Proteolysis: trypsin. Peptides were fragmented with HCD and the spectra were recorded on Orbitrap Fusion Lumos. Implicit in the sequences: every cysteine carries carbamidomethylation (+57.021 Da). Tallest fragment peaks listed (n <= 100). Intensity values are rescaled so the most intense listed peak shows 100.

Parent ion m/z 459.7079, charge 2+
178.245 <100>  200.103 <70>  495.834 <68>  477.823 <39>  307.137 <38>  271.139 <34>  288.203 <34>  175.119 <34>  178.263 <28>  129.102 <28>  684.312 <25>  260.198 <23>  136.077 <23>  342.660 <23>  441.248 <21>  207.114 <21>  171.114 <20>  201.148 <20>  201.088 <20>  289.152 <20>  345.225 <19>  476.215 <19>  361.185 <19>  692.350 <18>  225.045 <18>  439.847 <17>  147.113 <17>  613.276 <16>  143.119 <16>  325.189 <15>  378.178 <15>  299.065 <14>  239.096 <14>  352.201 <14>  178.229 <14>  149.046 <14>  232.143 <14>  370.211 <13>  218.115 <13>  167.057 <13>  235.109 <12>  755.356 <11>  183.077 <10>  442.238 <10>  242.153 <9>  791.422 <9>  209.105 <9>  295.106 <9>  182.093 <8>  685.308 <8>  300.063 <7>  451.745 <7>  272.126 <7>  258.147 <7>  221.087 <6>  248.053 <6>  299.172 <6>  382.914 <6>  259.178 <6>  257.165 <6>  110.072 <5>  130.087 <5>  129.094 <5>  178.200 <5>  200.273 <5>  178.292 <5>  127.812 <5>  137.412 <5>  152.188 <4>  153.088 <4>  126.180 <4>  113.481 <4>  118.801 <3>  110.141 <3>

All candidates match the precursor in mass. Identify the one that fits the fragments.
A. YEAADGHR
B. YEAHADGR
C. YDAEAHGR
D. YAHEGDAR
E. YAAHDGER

Candidate E. How many b and y ions match? 3 for A, 4 for B, 4 for C, 7 for D and 10 for E.

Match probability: 99%
Annotated peaks: imm H = 110.072, imm Y = 136.077, y_1 = 175.119, a_2 = 207.114, b_2 = 235.109, y_5++ = 307.137, y_6++ = 342.660, y_3 = 361.185, y_7++ = 378.178, y_4 = 476.215, y_5 = 613.276, y_6 = 684.312, y_7 = 755.356